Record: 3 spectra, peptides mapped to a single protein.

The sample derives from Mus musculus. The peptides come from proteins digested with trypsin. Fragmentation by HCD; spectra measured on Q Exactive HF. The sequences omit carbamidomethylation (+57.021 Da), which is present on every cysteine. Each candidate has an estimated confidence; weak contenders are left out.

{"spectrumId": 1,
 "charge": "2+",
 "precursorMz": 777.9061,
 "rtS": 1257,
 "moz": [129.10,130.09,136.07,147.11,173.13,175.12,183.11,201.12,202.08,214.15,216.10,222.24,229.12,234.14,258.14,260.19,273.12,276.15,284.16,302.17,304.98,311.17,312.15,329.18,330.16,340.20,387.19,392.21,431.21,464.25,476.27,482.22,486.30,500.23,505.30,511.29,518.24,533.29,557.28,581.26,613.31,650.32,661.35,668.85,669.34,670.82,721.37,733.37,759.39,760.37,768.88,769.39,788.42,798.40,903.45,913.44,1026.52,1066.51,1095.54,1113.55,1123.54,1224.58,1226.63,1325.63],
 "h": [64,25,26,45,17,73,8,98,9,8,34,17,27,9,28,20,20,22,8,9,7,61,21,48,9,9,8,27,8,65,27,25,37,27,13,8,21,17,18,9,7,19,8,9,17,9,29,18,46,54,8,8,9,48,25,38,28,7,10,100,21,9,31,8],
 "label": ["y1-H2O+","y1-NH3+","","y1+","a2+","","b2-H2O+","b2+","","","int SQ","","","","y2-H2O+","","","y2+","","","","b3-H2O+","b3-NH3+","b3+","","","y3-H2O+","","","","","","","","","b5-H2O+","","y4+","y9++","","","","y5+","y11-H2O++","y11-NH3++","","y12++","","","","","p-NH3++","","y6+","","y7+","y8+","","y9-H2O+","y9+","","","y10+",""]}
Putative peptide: LSQISLDHQKEEK, 0.99
Probably co-isolated: DITTGYDSSQPNKK, 2+, precursor 777.37. Ions: b2+ 229.12, b3+ 330.16, y4+ 486.30, y7+ 788.42, y8+ 903.45, y9+ 1066.51, y10+ 1123.54, y11+ 1224.58, y12+ 1325.63

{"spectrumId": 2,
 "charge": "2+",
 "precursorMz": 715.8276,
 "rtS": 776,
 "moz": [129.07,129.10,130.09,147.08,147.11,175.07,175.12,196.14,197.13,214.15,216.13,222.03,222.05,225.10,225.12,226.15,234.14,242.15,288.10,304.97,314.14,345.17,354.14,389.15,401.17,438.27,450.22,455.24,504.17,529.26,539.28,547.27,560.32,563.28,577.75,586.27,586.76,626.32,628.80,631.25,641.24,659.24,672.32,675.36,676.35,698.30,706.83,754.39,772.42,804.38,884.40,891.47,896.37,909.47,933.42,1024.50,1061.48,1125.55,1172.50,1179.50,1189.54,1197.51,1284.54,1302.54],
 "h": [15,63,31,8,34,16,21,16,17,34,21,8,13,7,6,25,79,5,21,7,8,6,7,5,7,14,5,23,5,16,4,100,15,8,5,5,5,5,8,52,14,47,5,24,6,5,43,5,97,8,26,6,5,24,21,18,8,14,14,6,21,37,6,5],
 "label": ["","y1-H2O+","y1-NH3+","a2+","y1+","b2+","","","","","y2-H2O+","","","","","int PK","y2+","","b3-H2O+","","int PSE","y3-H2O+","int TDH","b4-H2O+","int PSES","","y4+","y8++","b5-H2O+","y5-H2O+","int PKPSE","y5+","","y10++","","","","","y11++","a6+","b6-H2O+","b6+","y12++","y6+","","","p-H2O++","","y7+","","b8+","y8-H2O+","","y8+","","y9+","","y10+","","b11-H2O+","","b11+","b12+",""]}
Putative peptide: SSMTDHPKPSESK, 0.99

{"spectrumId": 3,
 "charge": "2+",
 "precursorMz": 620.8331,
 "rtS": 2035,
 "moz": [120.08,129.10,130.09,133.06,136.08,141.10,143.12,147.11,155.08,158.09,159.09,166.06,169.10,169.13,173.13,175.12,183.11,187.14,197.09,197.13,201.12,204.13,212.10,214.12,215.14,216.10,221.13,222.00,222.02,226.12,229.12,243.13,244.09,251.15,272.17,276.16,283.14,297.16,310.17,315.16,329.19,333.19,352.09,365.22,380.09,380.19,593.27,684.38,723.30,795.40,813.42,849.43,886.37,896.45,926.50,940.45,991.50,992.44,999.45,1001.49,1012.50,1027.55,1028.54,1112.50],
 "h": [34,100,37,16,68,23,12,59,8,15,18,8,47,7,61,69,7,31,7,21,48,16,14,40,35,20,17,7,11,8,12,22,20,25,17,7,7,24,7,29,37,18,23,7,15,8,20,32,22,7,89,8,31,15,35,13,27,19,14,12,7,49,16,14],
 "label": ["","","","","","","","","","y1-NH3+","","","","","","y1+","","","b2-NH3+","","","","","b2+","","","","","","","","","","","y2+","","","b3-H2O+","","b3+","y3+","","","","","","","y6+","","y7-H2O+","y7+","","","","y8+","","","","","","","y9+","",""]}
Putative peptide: VNTIENQIGPR, 0.99

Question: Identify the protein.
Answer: Fibrous sheath-interacting protein 2 (Fsip2, A2ARZ3).